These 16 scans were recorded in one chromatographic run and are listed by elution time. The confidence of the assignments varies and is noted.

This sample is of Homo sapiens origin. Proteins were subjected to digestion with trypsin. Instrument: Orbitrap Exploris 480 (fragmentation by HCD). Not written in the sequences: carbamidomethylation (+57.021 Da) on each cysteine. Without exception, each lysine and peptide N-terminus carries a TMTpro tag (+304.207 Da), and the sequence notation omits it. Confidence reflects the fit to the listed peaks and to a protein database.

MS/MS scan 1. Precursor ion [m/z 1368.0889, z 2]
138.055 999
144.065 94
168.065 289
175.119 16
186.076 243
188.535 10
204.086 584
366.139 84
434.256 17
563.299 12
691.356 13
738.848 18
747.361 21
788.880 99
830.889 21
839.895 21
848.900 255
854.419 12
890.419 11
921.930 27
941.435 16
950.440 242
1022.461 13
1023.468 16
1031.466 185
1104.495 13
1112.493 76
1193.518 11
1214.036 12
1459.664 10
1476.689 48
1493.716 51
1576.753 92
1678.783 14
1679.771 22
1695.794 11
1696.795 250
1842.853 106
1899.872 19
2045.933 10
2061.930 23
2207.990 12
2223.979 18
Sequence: EEQYN(HexNAc3Hex3Fuc1)STYR - 90%
Stretches of unproven order: N5-Y8
Marked peaks: 138.055 -> oxonium HexNAc fragment | 144.065 -> oxonium HexNAc fragment | 168.065 -> oxonium HexNAc-2H2O | 175.119 -> y1+ | 186.076 -> oxonium HexNAc-H2O | 204.086 -> oxonium HexNAc | 366.139 -> oxonium HexHexNAc | 434.256 -> b1+ | 563.299 -> b2+ | 691.356 -> b3+ | 747.361 -> Y0++ | 848.900 -> Y1++ | 854.419 -> b4+ | 921.930 -> Y1+Fuc++ | 1023.468 -> Y2+Fuc++ | 1031.466 -> Y3++ | 1112.493 -> Y4++ | 1193.518 -> Y5++ | 1493.716 -> Y0+ | 1696.795 -> Y1+ | 1842.853 -> Y1+Fuc+ | 1899.872 -> Y2+ | 2045.933 -> Y2+Fuc+ | 2061.930 -> Y3+ | 2223.979 -> Y4+

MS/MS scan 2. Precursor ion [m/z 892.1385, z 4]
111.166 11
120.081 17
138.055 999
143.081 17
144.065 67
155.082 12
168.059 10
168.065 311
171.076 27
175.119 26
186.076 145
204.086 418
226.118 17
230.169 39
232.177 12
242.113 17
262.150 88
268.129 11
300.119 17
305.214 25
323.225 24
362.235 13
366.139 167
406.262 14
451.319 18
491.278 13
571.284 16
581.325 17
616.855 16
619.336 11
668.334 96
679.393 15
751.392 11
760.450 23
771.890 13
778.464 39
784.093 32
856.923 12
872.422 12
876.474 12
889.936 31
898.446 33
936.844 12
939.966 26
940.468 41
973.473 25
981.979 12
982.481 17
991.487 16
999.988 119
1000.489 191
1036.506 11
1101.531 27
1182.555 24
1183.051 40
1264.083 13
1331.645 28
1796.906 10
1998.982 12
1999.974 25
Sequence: FENQTGFPPPDSR plus an N-glycan near 1769 Da; its composition is open, taking the precursor as the M+1 isotope peak - 90%
Marked peaks: 120.081 -> immonium F | 138.055 -> oxonium HexNAc fragment | 144.065 -> oxonium HexNAc fragment | 168.065 -> oxonium HexNAc-2H2O | 175.119 -> y1+ | 186.076 -> oxonium HexNAc-H2O | 204.086 -> oxonium HexNAc | 262.150 -> y2+ | 300.119 -> PDS internal | 305.214 -> cleaved tag | 366.139 -> oxonium HexHexNAc | 571.284 -> y5+ | 581.325 -> b2+ | 668.334 -> y6+ | 872.422 -> y8+ | 898.446 -> Y0++ | 973.473 -> y9+ | 999.988 -> Y1++ | 1000.489 -> Y1++ iso1 | 1101.531 -> y10+ | 1182.555 -> Y3++ | 1183.051 -> Y3++ iso1 | 1998.982 -> Y1+ | 1999.974 -> Y1+ iso1

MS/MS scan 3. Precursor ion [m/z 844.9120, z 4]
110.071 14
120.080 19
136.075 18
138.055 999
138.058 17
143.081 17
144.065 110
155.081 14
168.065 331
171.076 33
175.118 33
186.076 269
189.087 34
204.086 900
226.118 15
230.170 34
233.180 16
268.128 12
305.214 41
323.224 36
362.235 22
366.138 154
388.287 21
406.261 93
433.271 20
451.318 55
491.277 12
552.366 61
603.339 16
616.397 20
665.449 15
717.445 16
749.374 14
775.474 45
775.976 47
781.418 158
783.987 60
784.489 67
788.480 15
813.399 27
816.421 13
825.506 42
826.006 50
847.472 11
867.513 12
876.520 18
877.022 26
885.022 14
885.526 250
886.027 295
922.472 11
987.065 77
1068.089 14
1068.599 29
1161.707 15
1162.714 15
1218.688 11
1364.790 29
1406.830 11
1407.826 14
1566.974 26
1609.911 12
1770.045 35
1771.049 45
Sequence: TPLTANITK carrying about 1810 Da of N-glycan of unsettled composition - 90%
Marked peaks: 138.055 -> oxonium HexNAc fragment | 144.065 -> oxonium HexNAc fragment | 168.065 -> oxonium HexNAc-2H2O | 186.076 -> oxonium HexNAc-H2O | 204.086 -> oxonium HexNAc | 305.214 -> cleaved tag | 366.138 -> oxonium HexHexNAc | 406.261 -> b1+ | 451.318 -> y1+ | 552.366 -> y2+ | 616.397 -> b3+ | 665.449 -> y3+ | 717.445 -> b4+ | 783.987 -> Y0++ | 784.489 -> Y0++ iso1 | 788.480 -> b5+ | 885.526 -> Y1++ | 886.027 -> Y1++ iso1 | 987.065 -> Y2++ | 1068.089 -> Y3++ | 1068.599 -> Y3++ iso1 | 1161.707 -> y8+ | 1162.714 -> y8+ iso1 | 1566.974 -> Y0+ | 1770.045 -> Y1+ | 1771.049 -> Y1+ iso1

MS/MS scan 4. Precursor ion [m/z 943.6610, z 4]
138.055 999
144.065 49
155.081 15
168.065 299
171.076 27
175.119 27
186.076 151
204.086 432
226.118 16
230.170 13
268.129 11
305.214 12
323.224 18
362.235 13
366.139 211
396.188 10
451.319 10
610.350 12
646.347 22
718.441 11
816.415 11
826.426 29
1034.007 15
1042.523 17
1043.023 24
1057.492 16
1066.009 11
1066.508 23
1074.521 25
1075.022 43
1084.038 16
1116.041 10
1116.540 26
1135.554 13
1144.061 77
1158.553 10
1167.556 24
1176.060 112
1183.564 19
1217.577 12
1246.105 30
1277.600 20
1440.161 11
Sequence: GTFTDCALAN(HexNAc4Hex5)M(ox)TEQIR with an M+1 precursor - 90%
Species: Homo sapiens; Stretches of unproven order: T2-F3, T4-D5, C6-A7, L8-M11, T12-I15
Marked peaks: 138.055 -> oxonium HexNAc fragment | 144.065 -> oxonium HexNAc fragment | 168.065 -> oxonium HexNAc-2H2O | 175.119 -> y1+ | 186.076 -> oxonium HexNAc-H2O | 204.086 -> oxonium HexNAc | 305.214 -> cleaved tag | 362.235 -> b1+ | 366.139 -> oxonium HexHexNAc | 610.350 -> b3+ | 646.347 -> y5+ | 826.426 -> b5+ | 1057.492 -> b7+ | 1074.521 -> y9-NH3+ | 1176.060 -> Y1++ | 1277.600 -> Y2++

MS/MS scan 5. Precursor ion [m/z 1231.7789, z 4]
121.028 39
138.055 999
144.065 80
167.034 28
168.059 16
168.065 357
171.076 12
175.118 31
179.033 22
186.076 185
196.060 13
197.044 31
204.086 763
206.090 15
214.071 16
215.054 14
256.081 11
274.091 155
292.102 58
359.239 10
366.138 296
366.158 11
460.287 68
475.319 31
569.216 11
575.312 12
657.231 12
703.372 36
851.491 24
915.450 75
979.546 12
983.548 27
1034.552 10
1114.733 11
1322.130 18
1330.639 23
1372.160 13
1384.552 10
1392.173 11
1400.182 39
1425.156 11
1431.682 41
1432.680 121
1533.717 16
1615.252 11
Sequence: no reliable match

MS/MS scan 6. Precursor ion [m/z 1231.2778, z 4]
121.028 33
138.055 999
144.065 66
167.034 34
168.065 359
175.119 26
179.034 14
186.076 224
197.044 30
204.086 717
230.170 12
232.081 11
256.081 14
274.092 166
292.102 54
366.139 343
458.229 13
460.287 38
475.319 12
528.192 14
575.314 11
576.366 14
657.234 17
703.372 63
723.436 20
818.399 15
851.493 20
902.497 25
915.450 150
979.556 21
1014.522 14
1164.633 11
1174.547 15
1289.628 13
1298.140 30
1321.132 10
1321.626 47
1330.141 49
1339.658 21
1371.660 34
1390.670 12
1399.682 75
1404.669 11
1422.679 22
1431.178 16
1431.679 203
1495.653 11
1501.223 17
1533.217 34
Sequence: GLTFQQNASSM(ox)CVPDQDTAIR plus an N-glycan near 2263 Da; its composition is open - 90%
Marked peaks: 138.055 -> oxonium HexNAc fragment | 144.065 -> oxonium HexNAc fragment | 168.065 -> oxonium HexNAc-2H2O | 175.119 -> y1+ | 186.076 -> oxonium HexNAc-H2O | 204.086 -> oxonium HexNAc | 274.092 -> oxonium NeuAc-H2O | 292.102 -> oxonium NeuAc | 366.139 -> oxonium HexHexNAc | 458.229 -> y8++ | 460.287 -> y4+ | 475.319 -> b2+ | 528.192 -> oxonium Hex2HexNAc | 575.314 -> y5+ | 576.366 -> b3+ | 657.234 -> oxonium HexHexNAcNeuAc | 703.372 -> y6+ | 723.436 -> b4+ | 818.399 -> y7+ | 851.493 -> b5+ | 915.450 -> y8+ | 979.556 -> b6+ | 1014.522 -> y9+ | 1164.633 -> b8+ | 1174.547 -> y10+ | 1330.141 -> Y0++ | 1431.679 -> Y1++ | 1495.653 -> y13+ | 1533.217 -> Y2++

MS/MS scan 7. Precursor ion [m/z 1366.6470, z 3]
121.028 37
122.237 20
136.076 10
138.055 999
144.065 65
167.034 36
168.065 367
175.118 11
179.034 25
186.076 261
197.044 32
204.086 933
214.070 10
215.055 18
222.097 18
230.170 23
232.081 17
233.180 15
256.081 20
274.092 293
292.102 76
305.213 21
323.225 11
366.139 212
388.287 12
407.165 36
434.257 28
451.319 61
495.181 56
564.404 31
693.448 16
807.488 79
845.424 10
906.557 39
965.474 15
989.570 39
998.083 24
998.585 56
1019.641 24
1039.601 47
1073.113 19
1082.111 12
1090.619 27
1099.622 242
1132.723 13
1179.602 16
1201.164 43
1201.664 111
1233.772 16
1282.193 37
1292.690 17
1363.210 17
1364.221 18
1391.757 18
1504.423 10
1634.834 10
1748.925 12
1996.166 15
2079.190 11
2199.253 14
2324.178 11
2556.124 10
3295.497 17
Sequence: EVNDTLLVNELK plus an N-glycan near 2102 Da; its composition is open, taking the precursor as the M+1 isotope peak - 90%
Marked peaks: 138.055 -> oxonium HexNAc fragment | 144.065 -> oxonium HexNAc fragment | 168.065 -> oxonium HexNAc-2H2O | 186.076 -> oxonium HexNAc-H2O | 204.086 -> oxonium HexNAc | 305.213 -> cleaved tag | 366.139 -> oxonium HexHexNAc | 434.257 -> b1+ | 451.319 -> y1+ | 564.404 -> y2+ | 693.448 -> y3+ | 807.488 -> y4+ | 845.424 -> b5-H2O+ | 906.557 -> y5+ | 998.083 -> Y0++ | 998.585 -> Y0++ iso1 | 1019.641 -> y6+ | 1099.622 -> Y1++ | 1132.723 -> y7+ | 1201.164 -> Y2++ | 1201.664 -> Y2++ iso1 | 1233.772 -> y8+ | 1282.193 -> Y3++ | 1363.210 -> Y4++

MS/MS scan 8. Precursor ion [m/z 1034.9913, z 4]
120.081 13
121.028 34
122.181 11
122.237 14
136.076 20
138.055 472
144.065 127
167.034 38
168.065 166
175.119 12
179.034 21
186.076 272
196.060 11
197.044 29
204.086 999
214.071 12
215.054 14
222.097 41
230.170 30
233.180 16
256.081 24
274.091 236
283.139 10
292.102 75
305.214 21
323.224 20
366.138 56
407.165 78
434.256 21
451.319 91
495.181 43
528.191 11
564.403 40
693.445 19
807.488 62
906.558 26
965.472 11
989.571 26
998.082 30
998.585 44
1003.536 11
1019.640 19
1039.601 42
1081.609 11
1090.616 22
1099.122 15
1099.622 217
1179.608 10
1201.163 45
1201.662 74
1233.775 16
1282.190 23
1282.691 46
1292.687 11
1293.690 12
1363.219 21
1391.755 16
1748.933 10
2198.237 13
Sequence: EVNDTLLVNELK, glycosylated (about 2142 Da of glycan, composition uncertain) - 90%
Marked peaks: 138.055 -> oxonium HexNAc fragment | 144.065 -> oxonium HexNAc fragment | 168.065 -> oxonium HexNAc-2H2O | 186.076 -> oxonium HexNAc-H2O | 204.086 -> oxonium HexNAc | 274.091 -> oxonium NeuAc-H2O | 292.102 -> oxonium NeuAc | 305.214 -> cleaved tag | 366.138 -> oxonium HexHexNAc | 434.256 -> b1+ | 451.319 -> y1+ | 528.191 -> oxonium Hex2HexNAc | 564.403 -> y2+ | 693.445 -> y3+ | 807.488 -> y4+ | 906.558 -> y5+ | 998.082 -> Y0++ | 998.585 -> Y0++ iso1 | 1019.640 -> y6+ | 1099.622 -> Y1++ | 1201.163 -> Y2++ | 1201.662 -> Y2++ iso1 | 1233.775 -> y8+ | 1282.190 -> Y3++ | 1282.691 -> Y3++ iso1 | 1363.219 -> Y4++ | 2198.237 -> Y1+

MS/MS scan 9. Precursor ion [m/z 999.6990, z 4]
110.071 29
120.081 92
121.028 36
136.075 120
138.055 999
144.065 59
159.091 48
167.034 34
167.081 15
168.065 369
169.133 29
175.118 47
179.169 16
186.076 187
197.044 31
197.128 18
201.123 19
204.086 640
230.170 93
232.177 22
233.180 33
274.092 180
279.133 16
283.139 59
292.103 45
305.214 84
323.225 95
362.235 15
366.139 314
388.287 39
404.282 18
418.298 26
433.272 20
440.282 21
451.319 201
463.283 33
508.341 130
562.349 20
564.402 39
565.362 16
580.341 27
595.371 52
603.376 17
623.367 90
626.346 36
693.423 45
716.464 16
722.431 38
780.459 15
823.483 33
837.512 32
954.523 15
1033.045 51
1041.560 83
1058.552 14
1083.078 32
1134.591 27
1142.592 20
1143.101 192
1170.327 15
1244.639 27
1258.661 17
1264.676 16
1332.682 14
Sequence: GAFISN(HexNAc4Hex5NeuAc1)FSMTVDGK - 90%
Species: Homo sapiens; Stretches of unproven order: N6-F7
Marked peaks: 120.081 -> immonium F | 138.055 -> oxonium HexNAc fragment | 144.065 -> oxonium HexNAc fragment | 168.065 -> oxonium HexNAc-2H2O | 186.076 -> oxonium HexNAc-H2O | 201.123 -> IS internal | 204.086 -> oxonium HexNAc | 274.092 -> oxonium NeuAc-H2O | 292.103 -> oxonium NeuAc | 305.214 -> cleaved tag | 362.235 -> b1+ | 366.139 -> oxonium HexHexNAc | 433.272 -> b2+ | 451.319 -> y1+ | 508.341 -> y2+ | 580.341 -> b3+ | 623.367 -> y3+ | 693.423 -> b4+ | 722.431 -> y4+ | 780.459 -> b5+ | 823.483 -> y5+ | 954.523 -> y6+ | 1041.560 -> b7+ | 1143.101 -> Y1++ | 1244.639 -> Y2++

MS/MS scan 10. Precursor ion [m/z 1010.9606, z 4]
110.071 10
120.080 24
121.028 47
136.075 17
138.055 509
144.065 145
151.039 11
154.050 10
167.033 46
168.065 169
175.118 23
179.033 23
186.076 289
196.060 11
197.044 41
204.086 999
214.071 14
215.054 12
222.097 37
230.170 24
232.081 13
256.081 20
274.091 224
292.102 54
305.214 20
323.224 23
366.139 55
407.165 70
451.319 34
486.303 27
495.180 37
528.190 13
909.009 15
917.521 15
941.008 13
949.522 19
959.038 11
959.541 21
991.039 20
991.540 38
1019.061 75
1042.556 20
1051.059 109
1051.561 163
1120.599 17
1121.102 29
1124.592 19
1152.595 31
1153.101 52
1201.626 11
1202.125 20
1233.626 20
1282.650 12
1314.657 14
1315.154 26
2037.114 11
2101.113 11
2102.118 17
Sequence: M(ox)IENGSLSFLPTLR carrying about 2143 Da of N-glycan of unsettled composition - 90%
Marked peaks: 120.080 -> immonium F | 138.055 -> oxonium HexNAc fragment | 144.065 -> oxonium HexNAc fragment | 168.065 -> oxonium HexNAc-2H2O | 175.118 -> y1+ | 186.076 -> oxonium HexNAc-H2O | 204.086 -> oxonium HexNAc | 305.214 -> cleaved tag | 366.139 -> oxonium HexHexNAc | 486.303 -> y4+ | 528.190 -> oxonium Hex2HexNAc | 949.522 -> Y0++ | 1051.059 -> Y1++ | 1051.561 -> Y1++ iso1 | 1124.592 -> a8+ | 1152.595 -> b8+ | 1233.626 -> Y3++ | 1282.650 -> b9-NH3+ | 1314.657 -> Y4++ | 1315.154 -> Y4++ iso1 | 2101.113 -> Y1+ | 2102.118 -> Y1+ iso1

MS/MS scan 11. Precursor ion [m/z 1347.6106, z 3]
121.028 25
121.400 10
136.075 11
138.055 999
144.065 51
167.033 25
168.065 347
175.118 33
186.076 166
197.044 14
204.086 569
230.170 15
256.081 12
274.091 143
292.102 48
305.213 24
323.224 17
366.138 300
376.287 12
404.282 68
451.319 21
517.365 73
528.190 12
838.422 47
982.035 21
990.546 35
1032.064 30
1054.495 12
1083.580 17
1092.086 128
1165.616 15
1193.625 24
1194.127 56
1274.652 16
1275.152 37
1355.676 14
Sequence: VLPVNVTDYCQLVR with an N-glycan of about 2061 Da, composition not settled - 90%
Marked peaks: 136.075 -> immonium Y | 138.055 -> oxonium HexNAc fragment | 144.065 -> oxonium HexNAc fragment | 168.065 -> oxonium HexNAc-2H2O | 175.118 -> y1+ | 186.076 -> oxonium HexNAc-H2O | 204.086 -> oxonium HexNAc | 305.213 -> cleaved tag | 366.138 -> oxonium HexHexNAc | 376.287 -> a1+ | 404.282 -> b1+ | 517.365 -> b2+ | 528.190 -> oxonium Hex2HexNAc | 838.422 -> y6+ | 990.546 -> Y0++ | 1054.495 -> y8+ | 1092.086 -> Y1++ | 1193.625 -> Y2++ | 1194.127 -> Y2++ iso1 | 1274.652 -> Y3++ | 1275.152 -> Y3++ iso1 | 1355.676 -> Y4++

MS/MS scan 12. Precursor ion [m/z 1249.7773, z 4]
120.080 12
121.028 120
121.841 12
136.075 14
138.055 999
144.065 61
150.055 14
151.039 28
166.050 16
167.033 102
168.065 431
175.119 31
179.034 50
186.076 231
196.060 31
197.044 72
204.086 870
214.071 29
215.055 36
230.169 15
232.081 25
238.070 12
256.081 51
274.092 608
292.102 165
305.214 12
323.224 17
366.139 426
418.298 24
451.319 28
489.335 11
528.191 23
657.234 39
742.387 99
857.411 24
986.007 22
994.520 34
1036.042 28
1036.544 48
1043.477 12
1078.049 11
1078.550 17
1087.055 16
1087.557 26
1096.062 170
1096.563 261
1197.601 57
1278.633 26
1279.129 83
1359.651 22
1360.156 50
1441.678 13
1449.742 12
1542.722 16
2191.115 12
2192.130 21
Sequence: LANLTQGEDQYYLR with an N-glycan of about 3008 Da, composition not settled - 90%
Marked peaks: 136.075 -> immonium Y | 138.055 -> oxonium HexNAc fragment | 144.065 -> oxonium HexNAc fragment | 168.065 -> oxonium HexNAc-2H2O | 175.119 -> y1+ | 186.076 -> oxonium HexNAc-H2O | 204.086 -> oxonium HexNAc | 274.092 -> oxonium NeuAc-H2O | 292.102 -> oxonium NeuAc | 305.214 -> cleaved tag | 366.139 -> oxonium HexHexNAc | 418.298 -> b1+ | 489.335 -> b2+ | 528.191 -> oxonium Hex2HexNAc | 657.234 -> oxonium HexHexNAcNeuAc | 742.387 -> y5+ | 857.411 -> y6+ | 994.520 -> Y0++ | 1043.477 -> y8+ | 1096.062 -> Y1++ | 1096.563 -> Y1++ iso1 | 1197.601 -> Y2++ | 1278.633 -> Y3++ | 1359.651 -> Y4++ | 1360.156 -> Y4++ iso1 | 2191.115 -> Y1+ | 2192.130 -> Y1+ iso1

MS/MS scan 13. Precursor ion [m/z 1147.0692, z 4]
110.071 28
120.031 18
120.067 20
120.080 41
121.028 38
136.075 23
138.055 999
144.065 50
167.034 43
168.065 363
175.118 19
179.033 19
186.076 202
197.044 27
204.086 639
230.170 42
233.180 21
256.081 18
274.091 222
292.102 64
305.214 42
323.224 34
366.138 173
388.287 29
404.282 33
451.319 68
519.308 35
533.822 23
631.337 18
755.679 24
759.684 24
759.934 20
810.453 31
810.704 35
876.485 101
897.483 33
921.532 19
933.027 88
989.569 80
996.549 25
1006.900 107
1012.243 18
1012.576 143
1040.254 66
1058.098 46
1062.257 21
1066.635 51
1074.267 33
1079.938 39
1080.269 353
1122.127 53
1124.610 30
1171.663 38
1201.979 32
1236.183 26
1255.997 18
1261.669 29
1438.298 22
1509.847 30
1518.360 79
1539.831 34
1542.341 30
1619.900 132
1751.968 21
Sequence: VDKDLQSLEDILHQVEN(HexNAc3Hex4NeuAc1)K with an M+1 precursor - 90%
Species: Homo sapiens; Stretches of unproven order: K3-D4, L5-D10, V15-E16
Marked peaks: 110.071 -> immonium H | 138.055 -> oxonium HexNAc fragment | 144.065 -> oxonium HexNAc fragment | 168.065 -> oxonium HexNAc-2H2O | 186.076 -> oxonium HexNAc-H2O | 204.086 -> oxonium HexNAc | 274.091 -> oxonium NeuAc-H2O | 292.102 -> oxonium NeuAc | 305.214 -> cleaved tag | 366.138 -> oxonium HexHexNAc | 404.282 -> b1+ | 451.319 -> y1+ | 519.308 -> b2+ | 533.822 -> b4++ | 759.684 -> Y0++++ | 759.934 -> Y0++++ iso1 | 810.453 -> b9-NH3++ | 876.485 -> b10++ | 921.532 -> y5+ | 933.027 -> b11++ | 989.569 -> b12++ | 1012.576 -> Y0+++ | 1058.098 -> b13++ | 1066.635 -> b4+ | 1080.269 -> Y1+++ | 1122.127 -> b14++ | 1171.663 -> y7+ | 1201.979 -> Y3+++ | 1236.183 -> b16++ | 1255.997 -> Y4+++ | 1518.360 -> Y0++ | 1619.900 -> b9-NH3+ | 1751.968 -> b10+

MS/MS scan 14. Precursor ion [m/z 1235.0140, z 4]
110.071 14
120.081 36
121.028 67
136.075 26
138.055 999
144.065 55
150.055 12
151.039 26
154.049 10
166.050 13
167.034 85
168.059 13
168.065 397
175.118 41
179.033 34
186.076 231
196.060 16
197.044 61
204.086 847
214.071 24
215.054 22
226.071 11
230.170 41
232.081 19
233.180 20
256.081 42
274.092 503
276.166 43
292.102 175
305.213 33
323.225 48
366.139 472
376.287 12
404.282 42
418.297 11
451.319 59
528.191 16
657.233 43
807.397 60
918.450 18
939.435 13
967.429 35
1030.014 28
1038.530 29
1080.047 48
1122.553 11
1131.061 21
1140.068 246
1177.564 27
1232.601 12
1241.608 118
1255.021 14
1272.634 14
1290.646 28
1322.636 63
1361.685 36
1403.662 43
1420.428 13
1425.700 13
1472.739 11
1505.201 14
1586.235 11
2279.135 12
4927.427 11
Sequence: VCQDCPLLAPLN(HexNAc5Hex6NeuAc3)DTR - 90%
Species: Homo sapiens; Stretches of unproven order: C2-D4, P6-L7, P10-D13
Marked peaks: 138.055 -> oxonium HexNAc fragment | 144.065 -> oxonium HexNAc fragment | 168.065 -> oxonium HexNAc-2H2O | 175.118 -> y1+ | 186.076 -> oxonium HexNAc-H2O | 204.086 -> oxonium HexNAc | 274.092 -> oxonium NeuAc-H2O | 276.166 -> y2+ | 292.102 -> oxonium NeuAc | 305.213 -> cleaved tag | 366.139 -> oxonium HexHexNAc | 376.287 -> a1+ | 404.282 -> b1+ | 528.191 -> oxonium Hex2HexNAc | 657.233 -> oxonium HexHexNAcNeuAc | 807.397 -> b4+ | 939.435 -> a5+ | 967.429 -> b5+ | 1038.530 -> Y0++ | 1140.068 -> Y1++ | 1177.564 -> b7+ | 1241.608 -> Y2++ | 1272.634 -> b8-H2O+ | 1290.646 -> b8+ | 1322.636 -> Y3++ | 1361.685 -> b9+ | 1403.662 -> Y4++ | 2279.135 -> Y1+

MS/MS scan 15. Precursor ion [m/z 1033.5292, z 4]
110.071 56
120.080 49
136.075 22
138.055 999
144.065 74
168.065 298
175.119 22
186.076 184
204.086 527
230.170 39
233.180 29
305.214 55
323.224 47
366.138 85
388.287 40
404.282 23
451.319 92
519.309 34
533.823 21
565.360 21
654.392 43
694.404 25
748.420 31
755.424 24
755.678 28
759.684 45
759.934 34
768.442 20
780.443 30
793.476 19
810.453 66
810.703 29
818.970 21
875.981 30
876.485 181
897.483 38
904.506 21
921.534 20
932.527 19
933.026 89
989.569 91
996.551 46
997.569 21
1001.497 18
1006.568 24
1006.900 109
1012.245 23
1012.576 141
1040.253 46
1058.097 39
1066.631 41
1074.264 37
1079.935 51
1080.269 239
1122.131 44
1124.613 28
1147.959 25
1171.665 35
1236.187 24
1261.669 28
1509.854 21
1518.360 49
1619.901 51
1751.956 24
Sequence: VDKDLQSLEDILHQVEN(HexNAc3Hex3)K - 90%
Species: Homo sapiens; Stretches of unproven order: K3-D4, L5-Q6, S7-E9
Marked peaks: 110.071 -> immonium H | 138.055 -> oxonium HexNAc fragment | 144.065 -> oxonium HexNAc fragment | 168.065 -> oxonium HexNAc-2H2O | 186.076 -> oxonium HexNAc-H2O | 204.086 -> oxonium HexNAc | 305.214 -> cleaved tag | 366.138 -> oxonium HexHexNAc | 404.282 -> b1+ | 451.319 -> y1+ | 519.309 -> b2+ | 533.823 -> b4++ | 565.360 -> y2+ | 654.392 -> b6++ | 694.404 -> y3+ | 748.420 -> b14+++ | 759.684 -> Y0++++ | 759.934 -> Y0++++ iso1 | 793.476 -> y4+ | 810.453 -> b9-NH3++ | 818.970 -> b9++ | 876.485 -> b10++ | 904.506 -> y5-NH3+ | 921.534 -> y5+ | 933.026 -> b11++ | 989.569 -> b12++ | 1012.576 -> Y0+++ | 1058.097 -> b13++ | 1066.631 -> b4+ | 1080.269 -> Y1+++ | 1122.131 -> b14++ | 1147.959 -> Y2+++ | 1171.665 -> y7+ | 1236.187 -> b16++ | 1518.360 -> Y0++ | 1619.901 -> b9-NH3+ | 1751.956 -> b10+

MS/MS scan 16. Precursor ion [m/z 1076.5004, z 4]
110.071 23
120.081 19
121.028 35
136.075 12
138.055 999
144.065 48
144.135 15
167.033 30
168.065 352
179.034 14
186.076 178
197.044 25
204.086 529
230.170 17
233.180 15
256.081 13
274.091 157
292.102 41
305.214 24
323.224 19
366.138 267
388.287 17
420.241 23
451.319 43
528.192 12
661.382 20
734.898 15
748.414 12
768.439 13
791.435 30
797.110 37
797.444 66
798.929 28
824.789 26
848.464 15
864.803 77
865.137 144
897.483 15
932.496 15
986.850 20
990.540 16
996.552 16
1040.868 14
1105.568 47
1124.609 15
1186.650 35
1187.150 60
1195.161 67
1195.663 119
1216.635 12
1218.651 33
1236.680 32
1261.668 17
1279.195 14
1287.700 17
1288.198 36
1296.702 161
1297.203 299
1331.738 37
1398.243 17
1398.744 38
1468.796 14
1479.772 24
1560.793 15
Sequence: DLQSLEDILHQVENK, glycosylated (about 1914 Da of glycan, composition uncertain) - 90%
Marked peaks: 110.071 -> immonium H | 138.055 -> oxonium HexNAc fragment | 144.065 -> oxonium HexNAc fragment | 168.065 -> oxonium HexNAc-2H2O | 186.076 -> oxonium HexNAc-H2O | 204.086 -> oxonium HexNAc | 274.091 -> oxonium NeuAc-H2O | 292.102 -> oxonium NeuAc | 305.214 -> cleaved tag | 366.138 -> oxonium HexHexNAc | 420.241 -> b1+ | 451.319 -> y1+ | 528.192 -> oxonium Hex2HexNAc | 661.382 -> b3+ | 734.898 -> b10++ | 748.414 -> b4+ | 797.110 -> Y0+++ | 797.444 -> Y0+++ iso1 | 798.929 -> b11++ | 848.464 -> b12++ | 864.803 -> Y1+++ | 865.137 -> Y1+++ iso1 | 932.496 -> Y2+++ | 990.540 -> b6+ | 1105.568 -> b7+ | 1195.161 -> Y0++ | 1195.663 -> Y0++ iso1 | 1218.651 -> b8+ | 1296.702 -> Y1++ | 1297.203 -> Y1++ iso1 | 1331.738 -> b9+ | 1398.243 -> Y2++ | 1398.744 -> Y2++ iso1 | 1468.796 -> b10+